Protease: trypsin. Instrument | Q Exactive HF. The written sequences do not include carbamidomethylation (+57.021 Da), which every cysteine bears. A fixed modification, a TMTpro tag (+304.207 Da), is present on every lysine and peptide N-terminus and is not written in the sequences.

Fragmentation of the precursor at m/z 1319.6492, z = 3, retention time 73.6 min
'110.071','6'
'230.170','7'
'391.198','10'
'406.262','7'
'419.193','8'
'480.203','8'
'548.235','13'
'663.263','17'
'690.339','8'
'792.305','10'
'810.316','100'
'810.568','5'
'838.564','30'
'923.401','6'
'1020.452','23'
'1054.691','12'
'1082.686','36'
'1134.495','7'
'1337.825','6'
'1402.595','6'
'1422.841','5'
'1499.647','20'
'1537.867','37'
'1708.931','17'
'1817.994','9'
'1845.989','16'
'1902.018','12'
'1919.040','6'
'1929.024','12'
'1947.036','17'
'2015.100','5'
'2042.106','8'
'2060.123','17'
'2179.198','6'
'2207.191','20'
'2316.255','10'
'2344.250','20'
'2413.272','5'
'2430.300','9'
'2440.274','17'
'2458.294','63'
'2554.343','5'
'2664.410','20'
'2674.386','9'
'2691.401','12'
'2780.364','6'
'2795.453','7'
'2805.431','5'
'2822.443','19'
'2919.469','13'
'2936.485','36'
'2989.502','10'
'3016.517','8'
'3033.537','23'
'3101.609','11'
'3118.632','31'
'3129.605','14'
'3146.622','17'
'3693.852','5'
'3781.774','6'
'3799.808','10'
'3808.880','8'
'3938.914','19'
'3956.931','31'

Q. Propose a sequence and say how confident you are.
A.
#1 TKPFPWGDGNHTLFHNPHMNPLPTGYEDE, 99%

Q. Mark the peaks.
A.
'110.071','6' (immonium H)
'230.170','7' (unassigned)
'391.198','10' (unassigned)
'406.262','7' (b1)
'419.193','8' (PTGY internal)
'480.203','8' (NPHM internal)
'548.235','13' (PTGYE internal)
'663.263','17' (PTGYED internal)
'690.339','8' (PHMNPL internal)
'792.305','10' (y7-H2O)
'810.316','100' (y7)
'810.568','5' (a2)
'838.564','30' (b2)
'923.401','6' (y8)
'1020.452','23' (y9)
'1054.691','12' (a4)
'1082.686','36' (b4)
'1134.495','7' (y10)
'1337.825','6' (unassigned)
'1402.595','6' (y12)
'1422.841','5' (b7)
'1499.647','20' (y13)
'1537.867','37' (b8)
'1708.931','17' (b10)
'1817.994','9' (a11)
'1845.989','16' (b11)
'1902.018','12' (unassigned)
'1919.040','6' (a12)
'1929.024','12' (b12-H2O)
'1947.036','17' (b12)
'2015.100','5' (unassigned)
'2042.106','8' (b13-H2O)
'2060.123','17' (b13)
'2179.198','6' (a14)
'2207.191','20' (b14)
'2316.255','10' (a15)
'2344.250','20' (b15)
'2413.272','5' (unassigned)
'2430.300','9' (a16)
'2440.274','17' (b16-H2O)
'2458.294','63' (b16)
'2554.343','5' (unassigned)
'2664.410','20' (unassigned)
'2674.386','9' (b18-H2O)
'2691.401','12' (unassigned)
'2780.364','6' (unassigned)
'2795.453','7' (unassigned)
'2805.431','5' (b19-H2O)
'2822.443','19' (unassigned)
'2919.469','13' (b20-H2O)
'2936.485','36' (unassigned)
'2989.502','10' (unassigned)
'3016.517','8' (b21-H2O)
'3033.537','23' (unassigned)
'3101.609','11' (unassigned)
'3118.632','31' (unassigned)
'3129.605','14' (b22-H2O)
'3146.622','17' (unassigned)
'3693.852','5' (unassigned)
'3781.774','6' (unassigned)
'3799.808','10' (unassigned)
'3808.880','8' (unassigned)
'3938.914','19' (unassigned)
'3956.931','31' (precursor)

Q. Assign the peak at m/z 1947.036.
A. The peak at m/z 1947.036 belongs to b12, i.e. the first 12 residues (TKPFPWGDGNHT), charge 1+.

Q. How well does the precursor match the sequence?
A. The calculated m/z equals 1319.6485; accordingly, the error equals +0.5 ppm.